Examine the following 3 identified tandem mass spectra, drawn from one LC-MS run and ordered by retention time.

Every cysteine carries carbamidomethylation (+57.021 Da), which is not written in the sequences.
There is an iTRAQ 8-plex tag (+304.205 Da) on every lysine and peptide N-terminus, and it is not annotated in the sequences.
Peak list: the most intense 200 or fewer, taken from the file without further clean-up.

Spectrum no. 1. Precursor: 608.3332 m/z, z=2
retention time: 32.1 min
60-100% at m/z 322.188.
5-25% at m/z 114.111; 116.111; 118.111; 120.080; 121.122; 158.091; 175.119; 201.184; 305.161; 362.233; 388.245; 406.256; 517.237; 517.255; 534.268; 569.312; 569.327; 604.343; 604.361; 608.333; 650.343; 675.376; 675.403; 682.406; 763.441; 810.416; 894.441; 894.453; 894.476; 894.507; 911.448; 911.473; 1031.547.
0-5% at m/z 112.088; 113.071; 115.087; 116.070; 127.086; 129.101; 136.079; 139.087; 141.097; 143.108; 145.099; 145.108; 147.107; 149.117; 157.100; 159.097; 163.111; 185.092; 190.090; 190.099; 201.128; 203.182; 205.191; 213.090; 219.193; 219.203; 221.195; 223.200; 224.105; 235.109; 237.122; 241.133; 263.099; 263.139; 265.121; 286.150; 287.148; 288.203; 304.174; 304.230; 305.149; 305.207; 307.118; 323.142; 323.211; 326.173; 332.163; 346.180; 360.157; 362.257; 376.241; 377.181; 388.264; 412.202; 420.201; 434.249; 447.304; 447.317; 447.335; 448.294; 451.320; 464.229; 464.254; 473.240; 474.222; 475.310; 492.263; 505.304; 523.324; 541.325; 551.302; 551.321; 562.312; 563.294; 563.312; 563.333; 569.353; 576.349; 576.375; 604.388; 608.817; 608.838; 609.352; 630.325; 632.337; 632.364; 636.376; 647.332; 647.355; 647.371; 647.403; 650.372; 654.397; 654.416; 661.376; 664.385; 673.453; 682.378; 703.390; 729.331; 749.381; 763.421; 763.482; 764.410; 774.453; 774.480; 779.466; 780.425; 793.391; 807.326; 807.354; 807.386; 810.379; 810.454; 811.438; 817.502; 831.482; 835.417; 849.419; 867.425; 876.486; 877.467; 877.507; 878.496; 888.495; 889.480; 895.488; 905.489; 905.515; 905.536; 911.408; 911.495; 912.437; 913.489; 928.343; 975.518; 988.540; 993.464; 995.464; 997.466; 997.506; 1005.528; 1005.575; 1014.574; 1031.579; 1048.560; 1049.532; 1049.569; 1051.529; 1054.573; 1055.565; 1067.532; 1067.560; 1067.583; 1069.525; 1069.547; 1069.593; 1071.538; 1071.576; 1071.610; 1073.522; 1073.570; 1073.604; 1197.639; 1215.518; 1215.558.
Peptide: TYLPDFR (prob. 0.98)
Modified residues: only the fixed ones; Chemical formula: C50[13C]7H86N13[15N]O15; Error: -6.9 ppm; Explained intensity: 39%; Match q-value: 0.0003
Fragment annotation: y1 at 175.119, y2 at 322.188, y4 at 534.268, y5 at 647.355, y6 at 810.416, b1 at 406.256, b2 at 569.327, b3 at 682.406, b4 at 779.466, b5 at 894.476, y1-17 at 158.091, y2-18 at 304.174, y2-17 at 305.161, y4-17 at 517.237, y5-17 at 630.325, y6-17 at 793.391, b2-18 at 551.321, b5-18 at 876.486, a2 at 541.325, a3 at 654.416, LPD internal at 326.173, PDF internal at 360.157, LPDF internal at 473.240, imm R-17 at 112.088, reporter ion at 114.111, reporter ion at 116.111, reporter ion at 118.111, reporter ion at 121.122, b5 M+1 at 895.488

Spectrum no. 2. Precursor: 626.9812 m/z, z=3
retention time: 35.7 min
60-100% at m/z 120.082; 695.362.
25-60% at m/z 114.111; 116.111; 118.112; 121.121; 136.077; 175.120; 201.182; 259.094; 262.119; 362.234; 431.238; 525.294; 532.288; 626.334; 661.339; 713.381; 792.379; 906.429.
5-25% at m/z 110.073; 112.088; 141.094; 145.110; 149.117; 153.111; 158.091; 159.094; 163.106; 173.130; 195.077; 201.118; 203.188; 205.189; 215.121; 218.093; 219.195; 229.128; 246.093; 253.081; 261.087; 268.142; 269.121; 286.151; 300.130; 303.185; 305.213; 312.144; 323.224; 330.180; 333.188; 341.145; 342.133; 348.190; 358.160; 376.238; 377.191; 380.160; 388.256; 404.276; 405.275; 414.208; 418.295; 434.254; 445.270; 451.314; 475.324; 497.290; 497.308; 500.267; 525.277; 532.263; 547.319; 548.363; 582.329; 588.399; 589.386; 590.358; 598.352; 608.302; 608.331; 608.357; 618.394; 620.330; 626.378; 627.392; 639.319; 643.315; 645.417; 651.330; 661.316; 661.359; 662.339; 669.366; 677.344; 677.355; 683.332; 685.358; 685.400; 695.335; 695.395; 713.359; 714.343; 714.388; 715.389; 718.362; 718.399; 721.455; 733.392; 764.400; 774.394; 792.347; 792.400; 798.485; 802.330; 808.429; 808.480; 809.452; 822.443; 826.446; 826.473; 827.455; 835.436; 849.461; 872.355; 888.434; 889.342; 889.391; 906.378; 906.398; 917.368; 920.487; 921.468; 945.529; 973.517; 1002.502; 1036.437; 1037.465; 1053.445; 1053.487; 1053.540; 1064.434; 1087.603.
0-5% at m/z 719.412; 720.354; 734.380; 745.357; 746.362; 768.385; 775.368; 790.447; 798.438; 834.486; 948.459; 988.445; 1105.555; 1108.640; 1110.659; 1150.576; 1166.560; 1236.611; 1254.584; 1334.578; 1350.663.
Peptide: GYTSIFNMETQQR (prob. 0.99)
Modified residues: only the fixed ones; Chemical formula: C74[13C]7H127N22[15N]O26S; Error: -1.6 ppm; Explained intensity: 37%; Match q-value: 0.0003
Fragment annotation: y1 at 175.120, y2 at 303.185, y3 at 431.238, y4 at 532.288, y5 at 661.316, y6 at 792.379, y7 at 906.398, y8 at 1053.487, y9 at 1166.560, b1 at 362.234, b2 at 525.294, b4 at 713.381, b5 at 826.473, b6 at 973.517, y1-17 at 158.091, y2-17 at 286.151, y3-17 at 414.208, y5-18 at 643.315, y7-17 at 889.391, y8-17 at 1036.437, b3-18 at 608.331, b4-18 at 695.362, a2 at 497.308, a3 at 598.352, imm R-17 at 112.088, imm Y at 136.077, tag ion at 305.213, reporter ion at 114.111, reporter ion at 116.111, reporter ion at 118.112, reporter ion at 121.121, b4 M+1 at 714.388

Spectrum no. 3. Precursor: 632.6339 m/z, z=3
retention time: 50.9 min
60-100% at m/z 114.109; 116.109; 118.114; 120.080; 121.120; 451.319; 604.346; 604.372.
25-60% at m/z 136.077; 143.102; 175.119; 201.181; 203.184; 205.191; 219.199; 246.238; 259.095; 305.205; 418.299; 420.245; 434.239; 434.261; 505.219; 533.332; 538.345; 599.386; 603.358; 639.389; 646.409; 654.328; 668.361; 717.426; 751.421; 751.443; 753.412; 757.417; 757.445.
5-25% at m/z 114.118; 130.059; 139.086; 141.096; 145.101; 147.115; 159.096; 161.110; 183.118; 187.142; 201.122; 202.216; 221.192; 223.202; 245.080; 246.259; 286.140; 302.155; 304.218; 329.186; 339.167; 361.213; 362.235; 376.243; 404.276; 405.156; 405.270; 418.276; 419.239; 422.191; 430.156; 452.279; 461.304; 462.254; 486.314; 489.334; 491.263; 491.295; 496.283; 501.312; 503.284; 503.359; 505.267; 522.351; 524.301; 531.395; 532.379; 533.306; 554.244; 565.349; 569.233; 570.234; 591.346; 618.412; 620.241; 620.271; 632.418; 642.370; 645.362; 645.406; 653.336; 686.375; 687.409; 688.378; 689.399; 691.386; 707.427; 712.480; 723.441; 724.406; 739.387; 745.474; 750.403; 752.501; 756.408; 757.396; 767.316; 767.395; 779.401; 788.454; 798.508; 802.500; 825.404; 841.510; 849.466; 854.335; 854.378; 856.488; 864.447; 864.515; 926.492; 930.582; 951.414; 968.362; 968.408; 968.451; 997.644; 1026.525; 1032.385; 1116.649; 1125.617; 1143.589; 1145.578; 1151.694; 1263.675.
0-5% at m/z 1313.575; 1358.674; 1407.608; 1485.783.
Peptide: IADFLNSFDM[+15.9949]SCR (prob. 0.90)
Modified residues: oxidation on M10; Chemical formula: C74[13C]7H126N21[15N]O26S2; Error: -3.2 ppm; Explained intensity: 19%; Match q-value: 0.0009
Fragment annotation: y1 at 175.119, y8 at 1032.385, b1 at 418.299, b2 at 489.334, b3 at 604.372, b4 at 751.421, b5 at 864.515, y3-17 at 405.156, y4-64 at 505.219, y6-64 at 767.316, reporter ion at 114.109, reporter ion at 114.118, reporter ion at 116.109, reporter ion at 118.114, reporter ion at 121.120

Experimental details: organism=Felis catus. Experimental condition: time: 7 days post-infection. Cleaved with trypsin. Instrument of acquisition: TripleTOF 5600.